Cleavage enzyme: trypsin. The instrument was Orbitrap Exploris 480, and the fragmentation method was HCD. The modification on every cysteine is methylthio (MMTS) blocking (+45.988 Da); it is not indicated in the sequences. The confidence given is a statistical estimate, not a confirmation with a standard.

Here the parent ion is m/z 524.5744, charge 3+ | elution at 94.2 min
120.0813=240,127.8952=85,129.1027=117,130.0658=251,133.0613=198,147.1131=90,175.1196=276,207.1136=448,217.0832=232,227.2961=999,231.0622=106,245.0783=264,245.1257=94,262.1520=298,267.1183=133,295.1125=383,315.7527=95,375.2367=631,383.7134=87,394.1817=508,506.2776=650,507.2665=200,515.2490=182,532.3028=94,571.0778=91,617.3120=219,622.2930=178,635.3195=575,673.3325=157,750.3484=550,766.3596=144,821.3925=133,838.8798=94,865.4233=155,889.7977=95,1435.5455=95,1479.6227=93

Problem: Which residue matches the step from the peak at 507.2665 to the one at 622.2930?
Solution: The separation is 115.0265, consistent with aspartate (D) at residue mass 115.0269.

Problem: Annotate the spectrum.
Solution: imm. F 120.0813, y1 175.1196, DE-CO internal 217.0832, DE internal 245.0783, y2-NH3 245.1257, y2 262.1520, a2 267.1183, b2 295.1125, y3 375.2367, b3 394.1817, y4 506.2776, b4 507.2665, y5-H2O 617.3120, b5 622.2930, y5 635.3195, y6 750.3484, y7 821.3925

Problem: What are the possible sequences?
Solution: M[+15.9949]FVLDEADEMLSR, 0.99

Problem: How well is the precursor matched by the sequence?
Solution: m/z (calc) = 524.5742; error = +0.4 ppm.

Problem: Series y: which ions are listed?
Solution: y1, y2, y3, y4, y5, y6 and y7.

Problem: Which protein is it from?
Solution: Eukaryotic initiation factor 4A-1 (EIF4A1, P41376), residues 184 to 196; number of other genes with the same peptide: 6.